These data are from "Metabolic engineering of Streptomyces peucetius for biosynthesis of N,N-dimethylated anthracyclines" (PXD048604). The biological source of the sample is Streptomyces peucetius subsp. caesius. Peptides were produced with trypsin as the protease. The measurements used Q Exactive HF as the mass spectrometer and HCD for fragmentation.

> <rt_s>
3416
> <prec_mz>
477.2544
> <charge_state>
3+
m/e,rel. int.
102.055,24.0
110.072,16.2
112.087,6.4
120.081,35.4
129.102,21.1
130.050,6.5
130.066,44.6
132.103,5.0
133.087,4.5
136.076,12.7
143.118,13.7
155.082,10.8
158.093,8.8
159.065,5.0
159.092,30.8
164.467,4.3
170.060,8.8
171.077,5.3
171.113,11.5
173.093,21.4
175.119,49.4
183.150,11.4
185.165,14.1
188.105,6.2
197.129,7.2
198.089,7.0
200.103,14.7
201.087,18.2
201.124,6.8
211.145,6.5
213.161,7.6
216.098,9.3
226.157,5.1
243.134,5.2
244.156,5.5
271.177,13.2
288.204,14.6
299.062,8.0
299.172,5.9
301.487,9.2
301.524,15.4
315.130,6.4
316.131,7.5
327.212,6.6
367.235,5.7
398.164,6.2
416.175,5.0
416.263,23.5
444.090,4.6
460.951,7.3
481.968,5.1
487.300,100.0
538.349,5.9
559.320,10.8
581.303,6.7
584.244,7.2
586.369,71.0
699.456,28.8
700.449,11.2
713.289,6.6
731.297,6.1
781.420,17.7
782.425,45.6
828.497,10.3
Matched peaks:
- 175.119: y_1+
- 288.204: y_2+
- 416.263: y_3+
- 487.300: y_4+
- 244.156: y_4++
- 586.369: y_5+
- 699.456: y_6+
- 828.497: y_7+
- 201.087: b_2+
- 315.130: b_3+
- 416.175: b_4+
- 731.297: b_6+
- 158.093: y_1-NH3+
- 271.177: y_2-NH3+
- 398.164: b_4-H2O+
- 584.244: b_5-H2O+
- 713.289: b_6-H2O+
- 173.093: a_2+
- 143.118: internal VA-CO
- 171.113: internal VA
- 185.165: internal LV-CO
- 188.105: internal NT-CO
- 198.089: internal NT-H2O
- 200.103: internal AQ
- 213.161: internal LV
- 216.098: internal NT
- 243.134: internal EL
- 299.172: internal VAQ
- 316.131: internal WE
- 102.055: immonium E
- 112.087: immonium R-NH3
- 159.092: immonium W
First choice: AENTWELVAQLR (almost certain, 99%)
PTMs: none | Formula: C63H100N18O20 | Mass error: +3.7 ppm | Bond coverage: 10 of 11 | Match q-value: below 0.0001